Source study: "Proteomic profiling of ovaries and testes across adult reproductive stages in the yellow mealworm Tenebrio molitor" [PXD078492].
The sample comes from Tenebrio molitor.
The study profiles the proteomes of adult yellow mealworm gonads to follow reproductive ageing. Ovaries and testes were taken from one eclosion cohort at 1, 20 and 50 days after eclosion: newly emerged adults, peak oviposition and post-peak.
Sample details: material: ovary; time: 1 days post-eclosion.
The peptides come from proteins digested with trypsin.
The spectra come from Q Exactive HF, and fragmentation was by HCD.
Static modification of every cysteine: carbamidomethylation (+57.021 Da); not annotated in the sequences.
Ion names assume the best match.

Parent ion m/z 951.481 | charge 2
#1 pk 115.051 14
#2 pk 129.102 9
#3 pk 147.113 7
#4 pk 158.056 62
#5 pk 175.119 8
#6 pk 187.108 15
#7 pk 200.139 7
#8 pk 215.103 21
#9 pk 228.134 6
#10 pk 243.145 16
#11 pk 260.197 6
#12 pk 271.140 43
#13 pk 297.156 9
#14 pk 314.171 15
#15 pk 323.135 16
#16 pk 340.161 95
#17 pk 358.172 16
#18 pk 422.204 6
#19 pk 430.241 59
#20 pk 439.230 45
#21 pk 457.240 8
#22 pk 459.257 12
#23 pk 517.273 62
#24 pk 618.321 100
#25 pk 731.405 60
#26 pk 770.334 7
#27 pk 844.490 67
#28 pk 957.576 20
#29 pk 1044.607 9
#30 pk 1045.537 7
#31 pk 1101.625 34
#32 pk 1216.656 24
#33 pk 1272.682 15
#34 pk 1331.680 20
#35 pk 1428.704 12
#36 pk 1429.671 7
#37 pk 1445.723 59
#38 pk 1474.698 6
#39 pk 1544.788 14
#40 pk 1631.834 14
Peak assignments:
m/z 175.119: y1
m/z 430.241: y4
m/z 517.273: y5
m/z 618.321: y6
m/z 731.405: y7
m/z 844.490: y8
m/z 957.576: y9
m/z 1044.607: y10
m/z 1101.625: y11
m/z 1216.656: y12
m/z 1331.680: y13
m/z 1445.723: y14
m/z 1544.788: y15
m/z 1631.834: y16
m/z 158.056: b1
m/z 271.140: b2
m/z 358.172: b3
m/z 457.240: b4
m/z 1428.704: y14-NH3
m/z 340.161: b3-H2O
m/z 439.230: b4-H2O
m/z 243.145: a2
m/z 187.108: int. SV
Possible sequences:
* [Carbamyl]-NISVNDDGSILITSPTGR: 90%
Elemental formula: C78H132N24O31
Calculated monoisotopic mass: 1900.9490 Da
Share of listed intensity explained: 83%
Bond coverage: 15 of 17
Precursor neutral mass: 1900.947 Da
Residues whose order the peaks leave open: P15-G17